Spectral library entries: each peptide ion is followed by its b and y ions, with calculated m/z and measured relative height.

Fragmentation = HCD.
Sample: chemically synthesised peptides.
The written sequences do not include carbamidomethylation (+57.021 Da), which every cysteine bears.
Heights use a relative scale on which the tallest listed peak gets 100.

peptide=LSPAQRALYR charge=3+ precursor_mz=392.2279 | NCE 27
#1 175.119(3) y1
#2 201.123(8) b2
#3 403.735(6) y6^2
#4 439.254(22) y7^2
#5 487.780(100) y8^2
#6 522.303(2) y4
#7 531.296(28) y9^2

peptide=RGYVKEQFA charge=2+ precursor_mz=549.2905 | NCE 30
#1 237.123(51) y2
#2 365.182(10) y3
#3 367.203(16) b6^2
#4 377.193(9) b3
#5 431.233(51) b7^2
#6 476.262(100) b4
#7 504.767(72) b8^2
#8 604.357(48) b5
#9 622.320(9) y5
#10 733.399(39) b6
#11 861.458(40) b7

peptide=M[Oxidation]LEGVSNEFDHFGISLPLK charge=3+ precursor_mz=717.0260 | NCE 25
#1 147.113(5) y1
#2 261.127(43) b2
#3 357.250(19) y3
#4 390.169(32) b3
#5 447.191(4) b4
#6 470.334(2) y4
#7 506.303(4) y9^2
#8 546.259(7) b5
#9 557.366(4) y5
#10 563.816(2) y10^2
#11 637.351(3) y11^2
#12 638.269(2) b11^2
#13 670.450(1) y6
#14 701.872(3) y12^2
#15 727.471(9) y7
#16 758.893(9) y13^2
#17 802.409(62) y14^2
#18 840.372(1) b15^2
#19 851.944(11) y15^2
#20 874.540(5) y8
#21 880.454(98) y16^2
#22 944.976(100) y17^2
#23 1001.518(11) y18^2
#24 1011.599(2) y9
#25 1126.625(2) y10
#26 1138.472(1) b10
#27 1273.694(2) y11

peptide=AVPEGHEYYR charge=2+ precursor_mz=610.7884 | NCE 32
#1 171.113(4) b2
#2 175.119(3) y1
#3 338.182(1) y2
#4 384.177(3) y5^2
#5 412.688(8) y6^2
#6 477.209(6) y7^2
#7 501.246(4) y3
#8 525.736(100) y8^2
#9 575.270(2) y9^2
#10 630.288(6) y4
#11 767.347(3) y5
#12 824.369(17) y6
#13 953.411(10) y7
#14 1050.464(27) y8